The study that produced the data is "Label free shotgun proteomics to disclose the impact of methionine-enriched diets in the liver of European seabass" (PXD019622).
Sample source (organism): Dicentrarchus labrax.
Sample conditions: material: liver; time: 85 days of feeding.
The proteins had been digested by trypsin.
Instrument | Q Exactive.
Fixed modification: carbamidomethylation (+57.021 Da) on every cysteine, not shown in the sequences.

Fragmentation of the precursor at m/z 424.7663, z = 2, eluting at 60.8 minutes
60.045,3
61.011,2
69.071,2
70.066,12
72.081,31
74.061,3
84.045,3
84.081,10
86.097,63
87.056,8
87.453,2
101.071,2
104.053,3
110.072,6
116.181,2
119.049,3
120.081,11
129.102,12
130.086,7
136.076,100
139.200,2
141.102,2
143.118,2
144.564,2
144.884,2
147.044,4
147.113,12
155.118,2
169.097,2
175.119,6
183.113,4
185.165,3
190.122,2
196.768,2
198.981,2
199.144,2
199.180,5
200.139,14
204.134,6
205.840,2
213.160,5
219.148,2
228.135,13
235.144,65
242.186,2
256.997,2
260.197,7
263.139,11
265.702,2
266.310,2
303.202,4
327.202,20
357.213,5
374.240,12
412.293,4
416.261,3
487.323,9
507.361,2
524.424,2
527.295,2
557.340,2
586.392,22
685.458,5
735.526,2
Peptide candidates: {"YVVLNIK": "99%"}
Modified residues: none; Chemical formula: C41H69N9O10; Theoretical neutral mass: 847.5167 Da; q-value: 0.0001; Neutral mass: 847.518 Da; Residues the ladder does not order: none
Ions assigned: 136.076 (immonium Y), 235.144 (a(2)), 86.097 (immonium L/I), 72.081 (immonium V), 586.392 (y(5)), 327.202 (VLN internal), 200.139 (LN-CO internal), 228.135 (LN internal), 147.113 (y(1)), 129.102 (y(1)-H2O), 374.240 (y(3)), 263.139 (b(2)), 84.081 (immonium K-NH3), 487.323 (y(4)), 87.056 (immonium N), 260.197 (y(2)), 130.086 (y(1)-NH3), 357.213 (y(3)-NH3), 213.160 (VL internal), 685.458 (y(6)), 185.165 (VL-CO internal), 199.144 (VV internal), 242.186 (y(2)-H2O)